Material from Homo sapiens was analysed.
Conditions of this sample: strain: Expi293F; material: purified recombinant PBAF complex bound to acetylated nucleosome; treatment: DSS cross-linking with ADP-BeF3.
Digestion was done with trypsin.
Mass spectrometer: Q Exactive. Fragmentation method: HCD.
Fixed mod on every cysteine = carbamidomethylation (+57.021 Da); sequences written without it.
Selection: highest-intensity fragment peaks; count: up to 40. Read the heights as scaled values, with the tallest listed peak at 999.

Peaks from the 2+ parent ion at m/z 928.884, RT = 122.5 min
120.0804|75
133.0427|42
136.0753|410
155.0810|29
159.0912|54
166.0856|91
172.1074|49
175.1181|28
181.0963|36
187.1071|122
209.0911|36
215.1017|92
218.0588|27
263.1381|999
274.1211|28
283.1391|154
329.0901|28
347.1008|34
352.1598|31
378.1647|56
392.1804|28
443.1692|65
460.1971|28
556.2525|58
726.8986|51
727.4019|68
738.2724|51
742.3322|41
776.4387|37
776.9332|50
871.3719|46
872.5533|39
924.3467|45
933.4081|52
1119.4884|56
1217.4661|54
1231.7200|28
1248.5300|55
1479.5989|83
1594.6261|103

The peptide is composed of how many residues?
Number of residues: 15.

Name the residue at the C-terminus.
Phenylalanine (F)

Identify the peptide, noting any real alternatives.
DVYPGQCLWEGCEPF, probability 99%

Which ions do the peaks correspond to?
immonium F 120.0804
immonium C(cam) 133.0427
immonium Y 136.0753
int. PG 155.0810
immonium W 159.0912
y1 166.0856
a2 187.1071
b2 215.1017
int. GC 218.0588
y2 263.1381
int. CL 274.1211
int. PGQ 283.1391
int. EGC-H2O 329.0901
int. EGC 347.1008
b3 378.1647
y3 392.1804
int. PGQC 443.1692
int. CLW 460.1971
int. PGQCL 556.2525
y6 738.2724
int. PGQCLW 742.3322
y7 924.3467
b8 933.4081
b9 1119.4884
b10 1248.5300
y12 1479.5989
b13 1594.6261

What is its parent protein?
AT-rich interactive domain-containing protein 2 (ARID2, Q68CP9), residues 1661 to 1675.

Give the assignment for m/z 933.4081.
m/z 933.4081: b8, the first 8 residues (DVYPGQCL), charge 1+.